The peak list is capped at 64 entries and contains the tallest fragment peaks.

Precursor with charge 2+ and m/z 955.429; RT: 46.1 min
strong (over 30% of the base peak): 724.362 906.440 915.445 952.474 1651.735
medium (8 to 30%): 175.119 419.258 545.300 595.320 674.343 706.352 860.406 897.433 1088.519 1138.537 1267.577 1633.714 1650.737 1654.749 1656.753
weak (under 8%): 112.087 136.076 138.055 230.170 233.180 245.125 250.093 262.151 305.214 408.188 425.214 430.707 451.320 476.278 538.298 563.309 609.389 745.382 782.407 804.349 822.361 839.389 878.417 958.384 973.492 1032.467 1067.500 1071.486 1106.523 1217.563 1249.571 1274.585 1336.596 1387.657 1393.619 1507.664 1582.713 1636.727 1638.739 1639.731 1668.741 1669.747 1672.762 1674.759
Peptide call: [TMTpro]-NGS[Phospho]EADIDEGLYSR
Reliability: 0.99
Not ruled out: none
Chemical formula: C70[13C]7H122N19[15N]2O33P | Calculated mass: 1908.8427 Da | Backbone bonds with an ion: 13 of 13 | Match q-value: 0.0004 | Organism: Homo sapiens | Neutral mass: 1908.843 Da | Order not fixed by the main ion series: none
Annotation:
175.119 → y1
262.151 → y2
425.214 → y3
538.298 → y4
595.320 → y5
724.362 → y6
839.389 → y7
952.474 → y8
1067.500 → y9
1138.537 → y10
1267.577 → y11
419.258 → b1
476.278 → b2
958.384 → b6
245.125 → y2-NH3
408.188 → y3-NH3
706.352 → y6-H2O
822.361 → y7-NH3
1249.571 → y11-H2O
1336.596 → y12-H3PO4
1393.619 → y13-H3PO4
545.300 → b3-H3PO4
674.343 → b4-H3PO4
745.382 → b5-H3PO4
860.406 → b6-H3PO4
973.492 → b7-H3PO4
1088.519 → b8-H3PO4
1217.563 → b9-H3PO4
1274.585 → b10-H3PO4
1387.657 → b11-H3PO4
906.440 → p-H3PO4^2
112.087 → imm. R-NH3
136.076 → imm. Y
305.214 → cleaved tag

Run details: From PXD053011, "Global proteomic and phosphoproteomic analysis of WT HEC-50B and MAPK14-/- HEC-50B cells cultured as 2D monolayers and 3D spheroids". Organism(s): Homo sapiens. The sample: strain: HEC-50B; material: cells; time: 12 days culture; extract: phosphopeptides (Fe-NTA enrichment); mixed conditions: wild type and MAPK14 knockout, 2D monolayer and 3D spheroid; fraction: 2. The enzyme used for digestion was trypsin. Instrument = Orbitrap Exploris 480; fragmentation = HCD.